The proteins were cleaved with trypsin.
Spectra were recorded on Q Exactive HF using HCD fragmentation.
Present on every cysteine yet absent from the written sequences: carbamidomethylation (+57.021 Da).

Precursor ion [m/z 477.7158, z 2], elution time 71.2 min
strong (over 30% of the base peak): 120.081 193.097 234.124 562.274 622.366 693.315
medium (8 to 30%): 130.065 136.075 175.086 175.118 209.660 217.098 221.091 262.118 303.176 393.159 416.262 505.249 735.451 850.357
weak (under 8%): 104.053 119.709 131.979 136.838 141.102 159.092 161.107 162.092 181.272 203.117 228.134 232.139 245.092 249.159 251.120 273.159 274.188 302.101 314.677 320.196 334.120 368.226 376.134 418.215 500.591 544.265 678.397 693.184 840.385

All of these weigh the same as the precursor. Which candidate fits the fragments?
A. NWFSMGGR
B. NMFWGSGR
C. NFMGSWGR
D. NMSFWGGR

Candidate C: NFMGSWGR. Matched b and y ions by option: 3 for A, 5 for B, 9 for C and 3 for D.

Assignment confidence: 99%
Labelled peaks: 104.053 immonium M, 120.081 immonium F, 159.092 immonium W, 175.118 y1, 232.139 y2, 234.124 a2, 245.092 b2-NH3, 262.118 b2, 376.134 b3-NH3, 393.159 b3, 418.215 y3, 505.249 y4, 544.265 y5-H2O, 562.274 y5, 693.315 y6, 840.385 y7